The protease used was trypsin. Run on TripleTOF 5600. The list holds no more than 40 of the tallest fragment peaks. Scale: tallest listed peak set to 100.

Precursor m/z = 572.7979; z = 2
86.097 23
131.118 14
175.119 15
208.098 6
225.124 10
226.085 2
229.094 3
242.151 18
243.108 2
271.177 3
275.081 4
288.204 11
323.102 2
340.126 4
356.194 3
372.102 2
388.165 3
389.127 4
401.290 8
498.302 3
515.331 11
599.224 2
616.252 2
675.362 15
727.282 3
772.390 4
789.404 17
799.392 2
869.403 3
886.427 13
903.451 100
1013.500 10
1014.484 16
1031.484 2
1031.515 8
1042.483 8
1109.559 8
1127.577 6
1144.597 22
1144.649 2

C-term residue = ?
R = arginine.

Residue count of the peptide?
9 residues in total.

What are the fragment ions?
* 175.12 = y1
* 288.20 = y2
* 401.29 = y3
* 515.33 = y4
* 675.36 = y5
* 789.40 = y6
* 903.45 = y7
* 1031.52 = y8
* 242.15 = b2
* 356.19 = b3
* 271.18 = y2-NH3
* 498.30 = y4-NH3
* 886.43 = y7-NH3
* 1014.48 = y8-NH3
* 225.12 = b2-NH3
* 727.28 = b6-NH3
* 1144.60 = precursor
* 229.09 = int NN
* 243.11 = int QN
* 275.08 = int NC[Carbamidomethyl]
* 388.17 = int C[Carbamidomethyl]NL
* 389.13 = int NNC[Carbamidomethyl]
* 86.10 = immonium L/I

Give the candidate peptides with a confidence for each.
LQNNC[Carbamidomethyl]NLIR
Conf.: confident, 99%

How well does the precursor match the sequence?
The computed m/z is 572.7982; the error is therefore -0.5 ppm.

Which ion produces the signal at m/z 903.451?
The annotation at m/z 903.451 is y7, which stands for the last 7 residues (NNCNLIR), charge 1+.